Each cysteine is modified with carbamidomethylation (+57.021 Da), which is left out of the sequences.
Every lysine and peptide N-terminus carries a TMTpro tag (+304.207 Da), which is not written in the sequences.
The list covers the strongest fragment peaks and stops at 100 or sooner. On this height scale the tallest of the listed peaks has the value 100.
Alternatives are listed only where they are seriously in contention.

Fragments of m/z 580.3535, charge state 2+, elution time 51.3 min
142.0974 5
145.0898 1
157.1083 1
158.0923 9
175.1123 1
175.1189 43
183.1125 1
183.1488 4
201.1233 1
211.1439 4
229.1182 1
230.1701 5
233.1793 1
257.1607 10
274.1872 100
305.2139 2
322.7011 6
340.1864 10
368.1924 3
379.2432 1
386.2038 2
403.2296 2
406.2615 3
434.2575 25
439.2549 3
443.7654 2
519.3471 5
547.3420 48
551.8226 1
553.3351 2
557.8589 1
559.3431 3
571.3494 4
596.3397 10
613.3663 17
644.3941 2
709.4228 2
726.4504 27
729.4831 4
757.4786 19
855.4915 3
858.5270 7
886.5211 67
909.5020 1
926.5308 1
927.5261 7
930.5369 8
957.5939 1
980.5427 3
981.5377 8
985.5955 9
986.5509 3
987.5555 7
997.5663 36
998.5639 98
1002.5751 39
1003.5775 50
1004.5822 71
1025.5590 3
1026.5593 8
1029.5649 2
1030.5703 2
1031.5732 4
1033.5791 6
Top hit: EIPLEVR
Probability: 90%
Calculated mass: 1158.6933 Da | Share of listed intensity explained: 53% | Neutral mass: 1158.692 Da | Order not fixed by the main ion series: none
Matched peaks: y1-H2O (157.1083); y1-NH3 (158.0923); y1 (175.1189); internal IP-CO (183.1488); internal EV-CO (201.1233); internal IP (211.1439); internal EV (229.1182); y2-NH3 (257.1607); y2 (274.1872); tag ion (305.2139); internal PLE (340.1864); y3-NH3 (386.2038); y3 (403.2296); a1 (406.2615); b1 (434.2575); internal PLEV (439.2549); a2 (519.3471); b2 (547.3420); precursor-H2O++ (571.3494); y5-NH3 (596.3397); y5 (613.3663); b3 (644.3941); y6-NH3 (709.4228); y6 (726.4504); a4 (729.4831); b4 (757.4786); a5 (858.5270); b5 (886.5211); a6 (957.5939); b6 (985.5955)

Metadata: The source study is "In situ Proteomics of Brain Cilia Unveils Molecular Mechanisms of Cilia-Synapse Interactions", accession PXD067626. The sample under study is from Mus musculus. The sample: extract: streptavidin-enriched biotinylated proteins; fraction: fraction 3. Digestion enzyme: trypsin. Fragmentation: HCD.